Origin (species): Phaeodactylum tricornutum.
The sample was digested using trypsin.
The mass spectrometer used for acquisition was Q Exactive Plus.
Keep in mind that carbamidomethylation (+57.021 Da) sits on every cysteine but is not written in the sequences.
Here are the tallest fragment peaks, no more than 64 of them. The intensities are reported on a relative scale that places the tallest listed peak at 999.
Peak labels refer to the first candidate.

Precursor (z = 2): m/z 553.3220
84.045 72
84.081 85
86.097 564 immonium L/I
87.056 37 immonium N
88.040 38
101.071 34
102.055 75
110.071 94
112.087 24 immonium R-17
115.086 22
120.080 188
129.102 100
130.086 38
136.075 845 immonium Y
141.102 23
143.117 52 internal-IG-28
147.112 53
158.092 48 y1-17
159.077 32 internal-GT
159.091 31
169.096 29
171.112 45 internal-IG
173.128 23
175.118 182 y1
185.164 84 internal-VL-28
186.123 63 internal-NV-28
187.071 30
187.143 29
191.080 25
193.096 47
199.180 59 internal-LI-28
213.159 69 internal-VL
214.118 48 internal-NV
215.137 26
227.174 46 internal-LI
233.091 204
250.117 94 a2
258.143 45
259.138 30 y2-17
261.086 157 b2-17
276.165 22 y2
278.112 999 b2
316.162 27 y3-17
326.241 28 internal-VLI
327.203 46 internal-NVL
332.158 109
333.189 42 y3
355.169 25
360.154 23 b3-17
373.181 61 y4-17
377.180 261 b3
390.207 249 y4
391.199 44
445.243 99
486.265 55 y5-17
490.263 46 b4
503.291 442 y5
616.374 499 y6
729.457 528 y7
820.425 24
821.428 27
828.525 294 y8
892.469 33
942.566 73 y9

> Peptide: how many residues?
A total of 10 residues.

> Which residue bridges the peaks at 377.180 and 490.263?
Gap 113.083: leucine or isoleucine (L/I), residue mass 113.084.

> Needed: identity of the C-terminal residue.
Arginine [R].

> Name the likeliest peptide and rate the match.
YNVLIIGGTR
Estimated confidence: very strong, 99%

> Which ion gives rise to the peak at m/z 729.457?
m/z 729.457: y7, the last 7 residues (LIIGGTR), charge 1+.

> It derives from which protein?
NAD-dependent epimerase/dehydratase domain-containing protein (PTTT1_LOCUS32339, A0A8J9S9U8), residues 19 to 28.

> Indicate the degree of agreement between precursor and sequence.
Calculated m/z 553.3218 implies an error of +0.3 ppm.